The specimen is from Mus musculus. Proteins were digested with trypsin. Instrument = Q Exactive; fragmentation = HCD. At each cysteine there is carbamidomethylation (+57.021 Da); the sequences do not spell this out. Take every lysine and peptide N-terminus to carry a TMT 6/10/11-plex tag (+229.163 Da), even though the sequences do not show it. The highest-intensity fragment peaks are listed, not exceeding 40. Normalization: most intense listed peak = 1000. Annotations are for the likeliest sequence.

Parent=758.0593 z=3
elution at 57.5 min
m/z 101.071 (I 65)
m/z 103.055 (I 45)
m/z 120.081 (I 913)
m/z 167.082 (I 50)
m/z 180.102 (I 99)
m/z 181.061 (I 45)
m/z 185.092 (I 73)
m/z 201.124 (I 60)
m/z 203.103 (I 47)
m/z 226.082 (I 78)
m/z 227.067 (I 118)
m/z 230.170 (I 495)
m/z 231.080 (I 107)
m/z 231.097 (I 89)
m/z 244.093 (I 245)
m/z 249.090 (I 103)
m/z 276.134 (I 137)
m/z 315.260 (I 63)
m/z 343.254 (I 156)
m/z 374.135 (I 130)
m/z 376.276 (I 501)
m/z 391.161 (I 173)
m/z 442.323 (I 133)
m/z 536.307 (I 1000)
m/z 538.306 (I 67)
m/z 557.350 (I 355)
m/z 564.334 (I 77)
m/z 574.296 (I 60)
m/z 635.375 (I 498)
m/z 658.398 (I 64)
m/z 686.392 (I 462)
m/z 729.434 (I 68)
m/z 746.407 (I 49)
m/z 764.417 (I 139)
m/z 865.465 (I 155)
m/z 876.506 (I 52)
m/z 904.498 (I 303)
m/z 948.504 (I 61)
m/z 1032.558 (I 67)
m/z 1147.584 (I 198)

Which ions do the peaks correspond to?
- y1, 376.276
- y2, 536.307
- y3, 635.375
- y4, 764.417
- y5, 865.465
- b1, 343.254
- b2, 442.323
- b3, 557.350
- b4, 686.392
- b6, 904.498
- b7, 1032.558
- b8, 1147.584
- y4-18, 746.407
- y6-64, 948.504
- a1, 315.260
- a4, 658.398
- a6, 876.506
- TE-28 internal, 203.103
- M(+15.99)T-18 internal, 231.080
- TE internal, 231.097
- QD internal, 244.093
- M(+15.99)T internal, 249.090
- FQ internal, 276.134
- FQD internal, 391.161
- immonium Q, 101.071
- immonium F, 120.081
- tag ion, 230.170

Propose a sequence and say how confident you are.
{"LVDEAFQDLM(+15.99)TEVCK": 0.99}